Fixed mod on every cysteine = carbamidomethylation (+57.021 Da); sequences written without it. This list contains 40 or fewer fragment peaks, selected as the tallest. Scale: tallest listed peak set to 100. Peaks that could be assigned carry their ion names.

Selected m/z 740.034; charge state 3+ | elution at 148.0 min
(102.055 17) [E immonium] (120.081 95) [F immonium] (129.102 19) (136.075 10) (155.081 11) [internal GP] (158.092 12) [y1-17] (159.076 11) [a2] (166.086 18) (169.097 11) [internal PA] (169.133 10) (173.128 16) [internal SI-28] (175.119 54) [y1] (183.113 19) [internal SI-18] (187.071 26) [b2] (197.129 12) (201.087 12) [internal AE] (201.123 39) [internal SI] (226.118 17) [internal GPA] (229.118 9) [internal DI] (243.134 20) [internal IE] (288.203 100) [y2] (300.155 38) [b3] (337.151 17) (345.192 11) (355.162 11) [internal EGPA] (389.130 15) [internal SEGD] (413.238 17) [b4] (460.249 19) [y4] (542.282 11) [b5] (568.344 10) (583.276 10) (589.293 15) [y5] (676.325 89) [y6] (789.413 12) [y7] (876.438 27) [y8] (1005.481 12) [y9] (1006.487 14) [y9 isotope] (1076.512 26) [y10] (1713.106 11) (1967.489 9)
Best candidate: ADIIEVEGPAFAESISEGDIR
Assignment confidence: 0.99
Molecular formula: C96H152N24O36
Calculated monoisotopic mass: 2217.0801 Da
Matched intensity: 85%
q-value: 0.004
Neutral mass: 2217.080 Da
Cleavage: one end was not made by the enzyme

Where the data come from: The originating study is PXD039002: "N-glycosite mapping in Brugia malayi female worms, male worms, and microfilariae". Sample organism: Brugia malayi. Experimental condition: material: whole worms; time: adult male; treatment: PNGase F deglycosylation in 18O water; extract: total tryptic peptides (no enrichment). For digestion, trypsin was used. Instrument = Q Exactive.